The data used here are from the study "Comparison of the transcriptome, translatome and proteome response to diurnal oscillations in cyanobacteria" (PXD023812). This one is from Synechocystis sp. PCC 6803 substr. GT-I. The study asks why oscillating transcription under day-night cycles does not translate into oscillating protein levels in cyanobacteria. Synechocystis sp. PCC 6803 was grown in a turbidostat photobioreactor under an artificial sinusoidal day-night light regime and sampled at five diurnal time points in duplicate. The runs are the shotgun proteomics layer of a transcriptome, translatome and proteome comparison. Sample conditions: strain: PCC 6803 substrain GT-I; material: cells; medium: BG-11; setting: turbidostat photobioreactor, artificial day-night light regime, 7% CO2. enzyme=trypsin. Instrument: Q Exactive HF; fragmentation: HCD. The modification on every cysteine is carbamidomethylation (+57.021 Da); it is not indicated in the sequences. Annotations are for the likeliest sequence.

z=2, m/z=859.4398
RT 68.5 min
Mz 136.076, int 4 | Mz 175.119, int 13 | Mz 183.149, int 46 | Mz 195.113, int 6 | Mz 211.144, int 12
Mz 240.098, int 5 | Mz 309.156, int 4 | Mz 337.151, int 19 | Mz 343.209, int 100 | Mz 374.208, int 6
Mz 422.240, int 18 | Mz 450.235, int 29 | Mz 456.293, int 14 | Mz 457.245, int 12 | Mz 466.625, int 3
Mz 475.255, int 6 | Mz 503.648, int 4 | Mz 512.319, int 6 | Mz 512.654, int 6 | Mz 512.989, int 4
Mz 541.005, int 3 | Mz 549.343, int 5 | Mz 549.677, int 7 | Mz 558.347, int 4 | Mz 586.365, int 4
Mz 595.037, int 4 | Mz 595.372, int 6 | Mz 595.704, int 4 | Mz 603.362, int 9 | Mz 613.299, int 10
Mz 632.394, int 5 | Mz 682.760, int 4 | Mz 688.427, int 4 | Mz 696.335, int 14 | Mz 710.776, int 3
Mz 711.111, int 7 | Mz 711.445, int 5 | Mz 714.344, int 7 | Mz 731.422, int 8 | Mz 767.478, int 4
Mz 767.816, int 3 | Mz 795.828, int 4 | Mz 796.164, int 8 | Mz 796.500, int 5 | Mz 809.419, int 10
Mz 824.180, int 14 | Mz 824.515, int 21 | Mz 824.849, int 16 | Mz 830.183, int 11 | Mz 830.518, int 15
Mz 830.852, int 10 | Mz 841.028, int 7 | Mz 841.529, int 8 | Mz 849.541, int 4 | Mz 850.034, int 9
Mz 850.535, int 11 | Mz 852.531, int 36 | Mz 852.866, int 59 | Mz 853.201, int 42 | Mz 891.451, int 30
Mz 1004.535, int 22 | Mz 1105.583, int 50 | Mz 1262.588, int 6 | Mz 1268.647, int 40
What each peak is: 175.119 -> y1 +R, 343.209 -> y3 +PA, 456.293 -> y4 +I, 603.362 -> y5 +F, 731.422 -> y6 +Q, 891.451 -> y7 +C, 1004.535 -> y8 +L, 1105.583 -> y9 +T, 1268.647 -> y10 +Y, 240.098 -> b2 +(pyro)-QQ, 337.151 -> b3 +P, 450.235 -> b4 +I, 613.299 -> b5 +Y, 714.344 -> b6 +T, 1262.588 -> b10, 696.335 -> b6-H2O, 809.419 -> b7-H2O, 309.156 -> a3, 422.240 -> a4, 183.149 -> int(PI-CO), 211.144 -> int(PI), 374.208 -> int(PIY), 475.255 -> int(PIYT), 136.076 -> immonium Y
Ranking:
1. (pyro)-QQPIYTLCQFIPAR, 99%
Mods: cyclisation to pyroglutamate on the N-terminus | Mass error: -0.4 ppm | Backbone bonds with an ion: 11 of 13 | Protein's organism: Synechocystis sp. | Observed mass: 1716.865 Da | Order not shown by the fragments: Q1-Q2, P12-A13